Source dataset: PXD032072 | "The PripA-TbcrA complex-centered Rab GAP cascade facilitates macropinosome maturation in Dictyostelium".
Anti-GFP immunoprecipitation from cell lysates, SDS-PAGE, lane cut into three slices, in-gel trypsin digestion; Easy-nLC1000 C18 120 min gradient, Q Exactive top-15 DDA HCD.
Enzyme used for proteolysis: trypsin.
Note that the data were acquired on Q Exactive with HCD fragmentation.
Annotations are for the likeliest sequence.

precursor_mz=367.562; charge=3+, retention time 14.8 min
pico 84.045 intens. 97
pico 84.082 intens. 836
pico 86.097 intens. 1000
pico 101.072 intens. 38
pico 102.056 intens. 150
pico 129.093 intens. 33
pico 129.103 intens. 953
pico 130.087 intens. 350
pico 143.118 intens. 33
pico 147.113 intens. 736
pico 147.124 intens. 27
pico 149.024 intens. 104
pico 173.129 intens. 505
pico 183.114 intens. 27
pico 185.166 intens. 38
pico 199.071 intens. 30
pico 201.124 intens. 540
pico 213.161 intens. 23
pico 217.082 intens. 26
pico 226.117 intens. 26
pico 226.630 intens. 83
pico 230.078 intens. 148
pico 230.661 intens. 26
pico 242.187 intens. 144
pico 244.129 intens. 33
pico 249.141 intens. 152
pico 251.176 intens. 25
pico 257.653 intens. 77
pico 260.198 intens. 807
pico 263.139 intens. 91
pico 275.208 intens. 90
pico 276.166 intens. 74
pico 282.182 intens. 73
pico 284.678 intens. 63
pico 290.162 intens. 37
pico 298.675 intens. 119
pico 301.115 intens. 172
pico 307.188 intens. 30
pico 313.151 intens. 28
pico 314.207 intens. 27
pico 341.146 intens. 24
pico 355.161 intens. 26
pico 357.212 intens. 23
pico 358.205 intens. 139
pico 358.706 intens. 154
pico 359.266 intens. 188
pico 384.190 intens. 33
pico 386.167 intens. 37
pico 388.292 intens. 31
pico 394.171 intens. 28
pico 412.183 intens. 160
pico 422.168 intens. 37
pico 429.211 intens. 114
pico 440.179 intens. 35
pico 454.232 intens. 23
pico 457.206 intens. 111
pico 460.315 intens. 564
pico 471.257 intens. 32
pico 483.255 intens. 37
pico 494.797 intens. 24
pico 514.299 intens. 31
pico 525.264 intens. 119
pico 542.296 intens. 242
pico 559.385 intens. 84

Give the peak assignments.
84.082 [imm K-17] | 86.097 [imm L/I] | 129.103 [y1-18] | 130.087 [y1-17] | 147.113 [y1] | 173.129 [int. VT-28] | 183.114 [int. VT-18] | 185.166 [int. VI-28] | 201.124 [int. VT] | 213.161 [int. VI] | 230.078 [int. DN] | 230.661 [y4(2+)] | 242.187 [b2] | 244.129 [int. KD] | 260.198 [y2] | 263.139 [b5-17(2+)] | 301.115 [int. DNA] | 314.207 [int. TVI] | 357.212 [b3] | 359.266 [y3] | 429.211 [int. KDNA] | 454.232 [b4-17] | 460.315 [y4] | 471.257 [b4] | 514.299 [a5] | 525.264 [b5-17] | 542.296 [b5] | 559.385 [y5]

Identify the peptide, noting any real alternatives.
LKDNAVTVIK
ID confidence: almost certain

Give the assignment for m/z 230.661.
The ion y4(2+) gives the peak at m/z 230.661; it corresponds to the last 4 residues (TVIK), charge 2+.

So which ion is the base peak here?
Ion imm L/I is the peak at m/z 86.097: the immonium ion of leucine or isoleucine.

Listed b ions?
b2, b3, b4 and b5.